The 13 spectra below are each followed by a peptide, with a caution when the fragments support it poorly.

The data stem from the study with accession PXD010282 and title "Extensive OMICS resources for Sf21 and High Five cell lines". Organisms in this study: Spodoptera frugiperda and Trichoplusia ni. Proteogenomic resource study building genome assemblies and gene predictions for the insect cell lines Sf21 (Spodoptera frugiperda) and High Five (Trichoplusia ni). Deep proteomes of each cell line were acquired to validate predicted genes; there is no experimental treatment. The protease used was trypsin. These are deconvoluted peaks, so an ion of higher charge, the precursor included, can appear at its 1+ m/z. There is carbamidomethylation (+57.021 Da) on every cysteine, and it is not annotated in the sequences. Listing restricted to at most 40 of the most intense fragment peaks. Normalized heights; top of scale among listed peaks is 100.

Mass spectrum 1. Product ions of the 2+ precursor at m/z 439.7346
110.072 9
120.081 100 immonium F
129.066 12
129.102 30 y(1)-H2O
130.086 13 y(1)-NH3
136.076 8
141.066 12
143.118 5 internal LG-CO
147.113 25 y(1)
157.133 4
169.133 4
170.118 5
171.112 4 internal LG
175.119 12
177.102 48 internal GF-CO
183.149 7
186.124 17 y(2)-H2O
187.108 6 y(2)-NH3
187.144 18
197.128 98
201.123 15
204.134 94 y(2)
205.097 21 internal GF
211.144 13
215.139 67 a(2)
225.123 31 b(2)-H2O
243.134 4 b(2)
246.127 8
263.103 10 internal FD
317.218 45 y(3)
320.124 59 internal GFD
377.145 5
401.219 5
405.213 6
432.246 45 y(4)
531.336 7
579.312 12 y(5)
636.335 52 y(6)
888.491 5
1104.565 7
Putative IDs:
#1 ELGFDIGK | 99%
Mods: none; Share of listed intensity explained: 73%; Bonds covered: 6 of 7

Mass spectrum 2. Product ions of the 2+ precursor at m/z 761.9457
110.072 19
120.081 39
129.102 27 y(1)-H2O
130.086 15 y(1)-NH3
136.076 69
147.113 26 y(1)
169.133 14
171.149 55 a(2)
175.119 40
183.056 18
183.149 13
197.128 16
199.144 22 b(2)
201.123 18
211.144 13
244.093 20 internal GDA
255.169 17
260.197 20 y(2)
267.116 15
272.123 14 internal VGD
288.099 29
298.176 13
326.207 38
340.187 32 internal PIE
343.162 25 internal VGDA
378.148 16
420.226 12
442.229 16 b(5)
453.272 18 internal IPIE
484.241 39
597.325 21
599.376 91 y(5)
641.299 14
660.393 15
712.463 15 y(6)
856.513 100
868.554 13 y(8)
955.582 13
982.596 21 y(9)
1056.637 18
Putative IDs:
#1 VVGDAVNGVIPIELK | 99%
Mods: none; Share of listed intensity explained: 41%; Bonds covered: 8 of 14

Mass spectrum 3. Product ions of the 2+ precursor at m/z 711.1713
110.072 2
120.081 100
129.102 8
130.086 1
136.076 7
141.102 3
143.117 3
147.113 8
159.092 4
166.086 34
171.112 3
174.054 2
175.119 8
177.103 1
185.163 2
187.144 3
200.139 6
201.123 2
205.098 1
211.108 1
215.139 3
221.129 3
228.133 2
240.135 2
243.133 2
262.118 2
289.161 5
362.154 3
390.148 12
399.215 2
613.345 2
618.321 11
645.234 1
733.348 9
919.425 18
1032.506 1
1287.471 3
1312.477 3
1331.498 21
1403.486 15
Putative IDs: not identified

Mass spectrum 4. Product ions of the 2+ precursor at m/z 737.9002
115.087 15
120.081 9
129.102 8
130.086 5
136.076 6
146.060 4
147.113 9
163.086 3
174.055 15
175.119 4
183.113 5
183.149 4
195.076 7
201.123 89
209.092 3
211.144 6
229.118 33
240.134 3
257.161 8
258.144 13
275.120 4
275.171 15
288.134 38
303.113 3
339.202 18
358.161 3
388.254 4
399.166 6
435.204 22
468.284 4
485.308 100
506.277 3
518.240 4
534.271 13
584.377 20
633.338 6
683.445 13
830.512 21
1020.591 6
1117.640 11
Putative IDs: no confident match

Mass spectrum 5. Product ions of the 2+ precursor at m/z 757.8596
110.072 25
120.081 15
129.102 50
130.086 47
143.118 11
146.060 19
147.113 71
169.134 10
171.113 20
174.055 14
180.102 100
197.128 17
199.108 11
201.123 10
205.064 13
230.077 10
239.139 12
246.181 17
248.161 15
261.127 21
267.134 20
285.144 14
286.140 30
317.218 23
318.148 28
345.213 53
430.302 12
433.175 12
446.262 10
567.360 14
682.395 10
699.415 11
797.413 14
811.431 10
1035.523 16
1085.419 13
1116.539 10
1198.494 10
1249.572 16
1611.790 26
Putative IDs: unknown

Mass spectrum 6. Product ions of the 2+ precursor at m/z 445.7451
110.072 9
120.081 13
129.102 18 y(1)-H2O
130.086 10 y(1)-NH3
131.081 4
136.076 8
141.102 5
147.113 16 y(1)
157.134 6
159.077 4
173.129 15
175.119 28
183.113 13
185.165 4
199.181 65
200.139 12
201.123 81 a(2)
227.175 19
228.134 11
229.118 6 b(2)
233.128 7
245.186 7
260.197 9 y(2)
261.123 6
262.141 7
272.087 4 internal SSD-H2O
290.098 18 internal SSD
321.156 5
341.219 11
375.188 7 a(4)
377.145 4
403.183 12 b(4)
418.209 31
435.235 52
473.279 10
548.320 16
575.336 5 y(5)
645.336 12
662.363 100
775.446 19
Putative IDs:
#1 DLSSDLIK | 95%
Mods: none; Share of listed intensity explained: 27%; Bonds covered: 5 of 7

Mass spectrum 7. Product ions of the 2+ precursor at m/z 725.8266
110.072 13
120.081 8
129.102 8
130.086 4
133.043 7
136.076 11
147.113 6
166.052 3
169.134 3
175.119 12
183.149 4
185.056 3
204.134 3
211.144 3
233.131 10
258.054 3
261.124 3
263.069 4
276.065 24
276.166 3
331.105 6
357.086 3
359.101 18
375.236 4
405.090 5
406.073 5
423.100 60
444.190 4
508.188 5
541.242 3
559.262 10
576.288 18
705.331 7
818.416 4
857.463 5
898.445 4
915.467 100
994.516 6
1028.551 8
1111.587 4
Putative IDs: no reliable match

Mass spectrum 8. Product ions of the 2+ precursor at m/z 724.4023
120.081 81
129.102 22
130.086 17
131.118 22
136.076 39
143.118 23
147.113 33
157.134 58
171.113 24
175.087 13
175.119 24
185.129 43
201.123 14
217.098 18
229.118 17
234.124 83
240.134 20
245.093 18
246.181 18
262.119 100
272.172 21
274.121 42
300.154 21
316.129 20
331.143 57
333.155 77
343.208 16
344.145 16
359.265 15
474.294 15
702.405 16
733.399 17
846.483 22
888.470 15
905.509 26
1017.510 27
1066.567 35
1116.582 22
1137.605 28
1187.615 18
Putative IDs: unidentified

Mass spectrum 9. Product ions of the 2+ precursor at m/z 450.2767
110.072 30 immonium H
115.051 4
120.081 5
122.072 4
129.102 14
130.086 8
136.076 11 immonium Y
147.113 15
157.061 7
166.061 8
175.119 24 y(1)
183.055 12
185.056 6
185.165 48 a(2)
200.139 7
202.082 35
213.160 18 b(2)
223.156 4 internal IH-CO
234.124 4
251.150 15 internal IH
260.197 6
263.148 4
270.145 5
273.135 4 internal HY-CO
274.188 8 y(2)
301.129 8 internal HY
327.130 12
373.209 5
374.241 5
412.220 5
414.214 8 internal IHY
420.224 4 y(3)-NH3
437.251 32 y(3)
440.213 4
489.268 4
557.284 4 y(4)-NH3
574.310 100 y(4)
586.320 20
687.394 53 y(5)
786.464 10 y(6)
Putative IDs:
#1 LVIHYVR | 98%
Mods: none; Share of listed intensity explained: 65%; Bonds covered: 6 of 6

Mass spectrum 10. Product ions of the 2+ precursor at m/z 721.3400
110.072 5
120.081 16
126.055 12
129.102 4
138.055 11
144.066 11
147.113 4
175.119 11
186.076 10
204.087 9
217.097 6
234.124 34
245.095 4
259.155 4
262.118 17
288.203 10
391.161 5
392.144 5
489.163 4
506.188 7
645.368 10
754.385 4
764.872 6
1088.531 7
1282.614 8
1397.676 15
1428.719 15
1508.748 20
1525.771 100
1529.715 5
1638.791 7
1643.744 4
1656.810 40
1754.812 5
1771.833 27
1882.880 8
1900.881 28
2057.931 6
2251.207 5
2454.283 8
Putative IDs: unassigned

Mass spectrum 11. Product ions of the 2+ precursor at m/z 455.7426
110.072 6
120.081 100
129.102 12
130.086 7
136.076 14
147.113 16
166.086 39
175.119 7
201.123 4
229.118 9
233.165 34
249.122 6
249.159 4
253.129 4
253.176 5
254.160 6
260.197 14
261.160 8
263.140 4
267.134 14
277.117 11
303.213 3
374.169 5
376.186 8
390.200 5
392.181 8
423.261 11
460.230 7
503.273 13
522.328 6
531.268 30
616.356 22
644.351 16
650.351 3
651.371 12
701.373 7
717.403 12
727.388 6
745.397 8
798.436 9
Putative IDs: unassigned

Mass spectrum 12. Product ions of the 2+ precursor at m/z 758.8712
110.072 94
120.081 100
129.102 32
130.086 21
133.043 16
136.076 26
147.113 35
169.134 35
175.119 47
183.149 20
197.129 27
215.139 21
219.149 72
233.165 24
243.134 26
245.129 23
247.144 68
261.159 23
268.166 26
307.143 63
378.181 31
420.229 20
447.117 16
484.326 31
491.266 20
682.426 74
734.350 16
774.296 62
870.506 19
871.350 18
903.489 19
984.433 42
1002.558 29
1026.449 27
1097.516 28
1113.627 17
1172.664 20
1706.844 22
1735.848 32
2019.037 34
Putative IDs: none found

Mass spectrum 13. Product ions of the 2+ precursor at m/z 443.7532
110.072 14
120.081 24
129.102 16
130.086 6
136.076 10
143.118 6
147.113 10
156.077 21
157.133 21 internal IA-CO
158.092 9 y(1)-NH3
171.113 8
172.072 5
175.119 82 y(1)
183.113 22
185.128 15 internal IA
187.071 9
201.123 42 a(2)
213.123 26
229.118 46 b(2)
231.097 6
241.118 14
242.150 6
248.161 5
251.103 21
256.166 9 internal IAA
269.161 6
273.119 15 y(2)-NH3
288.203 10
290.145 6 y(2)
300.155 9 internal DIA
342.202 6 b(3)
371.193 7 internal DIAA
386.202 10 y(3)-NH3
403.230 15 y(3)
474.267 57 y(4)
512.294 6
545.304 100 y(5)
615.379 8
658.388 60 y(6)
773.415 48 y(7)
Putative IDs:
#1 LDIAALDR | 98%
Mods: none; Share of listed intensity explained: 68%; Bonds covered: 7 of 7